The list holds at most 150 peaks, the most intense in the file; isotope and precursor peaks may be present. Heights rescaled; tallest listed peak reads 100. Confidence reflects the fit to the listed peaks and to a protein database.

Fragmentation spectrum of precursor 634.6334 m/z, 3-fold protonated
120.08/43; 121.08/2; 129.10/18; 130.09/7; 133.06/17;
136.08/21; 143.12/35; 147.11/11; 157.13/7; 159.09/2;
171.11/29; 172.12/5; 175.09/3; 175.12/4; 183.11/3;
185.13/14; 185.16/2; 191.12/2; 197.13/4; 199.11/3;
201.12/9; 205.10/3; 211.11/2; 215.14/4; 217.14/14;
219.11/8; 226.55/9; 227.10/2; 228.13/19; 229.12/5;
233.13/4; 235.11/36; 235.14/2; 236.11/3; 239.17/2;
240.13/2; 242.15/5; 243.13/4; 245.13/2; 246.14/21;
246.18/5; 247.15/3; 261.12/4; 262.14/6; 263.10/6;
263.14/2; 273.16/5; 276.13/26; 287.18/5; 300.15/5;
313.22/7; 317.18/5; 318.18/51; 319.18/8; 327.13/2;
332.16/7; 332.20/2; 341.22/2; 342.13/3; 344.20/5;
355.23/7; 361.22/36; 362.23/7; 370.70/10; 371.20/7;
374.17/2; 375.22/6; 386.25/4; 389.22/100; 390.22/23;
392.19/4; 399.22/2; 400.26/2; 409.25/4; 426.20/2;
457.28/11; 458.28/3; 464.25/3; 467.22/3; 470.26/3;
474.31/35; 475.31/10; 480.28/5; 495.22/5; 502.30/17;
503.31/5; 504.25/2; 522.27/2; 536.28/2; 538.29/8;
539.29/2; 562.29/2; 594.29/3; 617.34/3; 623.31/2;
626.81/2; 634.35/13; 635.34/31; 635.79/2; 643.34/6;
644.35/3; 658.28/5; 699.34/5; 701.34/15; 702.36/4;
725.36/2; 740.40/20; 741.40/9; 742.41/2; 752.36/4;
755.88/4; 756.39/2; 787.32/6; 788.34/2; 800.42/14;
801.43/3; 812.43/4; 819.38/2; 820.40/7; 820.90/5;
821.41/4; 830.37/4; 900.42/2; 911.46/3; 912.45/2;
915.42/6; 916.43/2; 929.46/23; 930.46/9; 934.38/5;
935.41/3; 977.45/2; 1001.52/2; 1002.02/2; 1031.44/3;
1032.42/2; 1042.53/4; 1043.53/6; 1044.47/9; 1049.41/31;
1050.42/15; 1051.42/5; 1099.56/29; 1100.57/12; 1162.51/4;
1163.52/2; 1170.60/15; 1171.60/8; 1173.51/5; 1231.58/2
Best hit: DFEGRVDDDLPYAYVK
Certainty: 99%
Monoisotopic mass: 1900.8843 Da
Precursor error: -3.1 ppm
Matched intensity: 24%
Species: Fervidobacterium pennivorans
Precursor neutral mass: 1900.878 Da
Marked peaks: 147.11 is y1; 246.18 is y2; 409.25 is y3; 480.28 is y4; 643.34 is y5; 740.40 is y6; 370.70 is y6^2; 755.88 is y13^2; 820.40 is y14^2; 263.10 is b2; 819.38 is b7; 934.38 is b8; 1049.41 is b9; 1162.51 is b10; 129.10 is y1-H2O; 130.09 is y1-NH3; 235.11 is a2; 495.22 is internal-PYAY; 594.29 is internal-PYAYV; 120.08 is immonium F; 136.08 is immonium Y; 121.08 is immonium F iso1; 236.11 is a2 iso1; 644.35 is y5 iso1; 741.40 is y6 iso1; 742.41 is y6 iso2; 820.90 is y14^2 iso1; 821.41 is y14^2 iso2; 1050.42 is b9 iso1; 1051.42 is b9 iso2; 1163.52 is b10 iso1

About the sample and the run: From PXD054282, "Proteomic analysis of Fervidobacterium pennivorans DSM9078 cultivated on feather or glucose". The sample analysed here came from Fervidobacterium pennivorans DSM 9078. Sample conditions: strain: DSM 9078; genome: CP003260. The peptides come from proteins digested with trypsin. The measurements were made on Orbitrap Exploris 480.